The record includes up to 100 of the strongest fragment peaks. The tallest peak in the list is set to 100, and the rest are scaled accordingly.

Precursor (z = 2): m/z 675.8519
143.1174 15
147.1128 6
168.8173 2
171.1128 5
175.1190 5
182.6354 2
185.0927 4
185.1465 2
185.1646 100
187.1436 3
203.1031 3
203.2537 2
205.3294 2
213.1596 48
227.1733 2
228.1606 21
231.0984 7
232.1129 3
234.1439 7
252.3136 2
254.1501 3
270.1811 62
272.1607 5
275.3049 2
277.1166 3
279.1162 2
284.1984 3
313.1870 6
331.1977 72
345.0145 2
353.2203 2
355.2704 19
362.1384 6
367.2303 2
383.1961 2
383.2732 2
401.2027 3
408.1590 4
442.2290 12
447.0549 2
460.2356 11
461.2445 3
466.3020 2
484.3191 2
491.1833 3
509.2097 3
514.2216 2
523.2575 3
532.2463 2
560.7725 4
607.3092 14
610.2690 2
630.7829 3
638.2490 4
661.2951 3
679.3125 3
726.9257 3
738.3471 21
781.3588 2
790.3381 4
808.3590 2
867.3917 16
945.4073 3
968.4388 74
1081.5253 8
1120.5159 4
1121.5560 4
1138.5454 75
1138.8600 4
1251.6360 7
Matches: {"VLGITEMFEPSK": "secure"}
Modified residues: none | Molecular formula: C61H99N13O19S | Monoisotopic mass: 1349.6901 Da | Precursor error: -0.6 ppm | Share of listed intensity explained: 82% | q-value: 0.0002 | Observed mass: 1349.689 Da | Residues the ladder does not order: none
Peak identities:
* 185.1646 = a2
* 1138.5454 = y10
* 968.4388 = y8
* 331.1977 = y3
* 270.1811 = b3
* 213.1596 = b2
* 738.3471 = y6
* 867.3917 = y7
* 143.1174 = int(LG-CO)
* 607.3092 = y5
* 442.2290 = y4-H2O
* 460.2356 = y4
* 1081.5253 = y9
* 234.1439 = y2
* 231.0984 = int(TE)
* 1251.6360 = y11
* 313.1870 = y3-H2O
* 147.1128 = y1
* 362.1384 = int(TEM)
* 272.1607 = int(GIT)
* 171.1128 = int(LG)
* 408.1590 = int(EMF)
* 560.7725 = y10-H2O++
* 185.0927 = int(PS)
* 254.1501 = int(GIT-H2O)
* 203.1031 = int(TE-CO)
* 509.2097 = int(TEMF)
* 401.2027 = int(GITE)
* 277.1166 = int(FE)
* 284.1984 = int(LGI)
* 466.3020 = b5-H2O
* 279.1162 = int(MF)

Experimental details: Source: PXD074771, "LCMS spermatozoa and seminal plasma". The origin of the sample is Equus caballus. Paired proteomic comparison of seminal plasma and spermatozoa fractions obtained from the same ejaculates of adult stallions. The aim is to compare abundance-based functional specialization between the two semen compartments. Conditions of this sample: material: spermatozoa (semen pellet). The peptides come from proteins digested with trypsin. Acquisition: HCD on Q Exactive HF.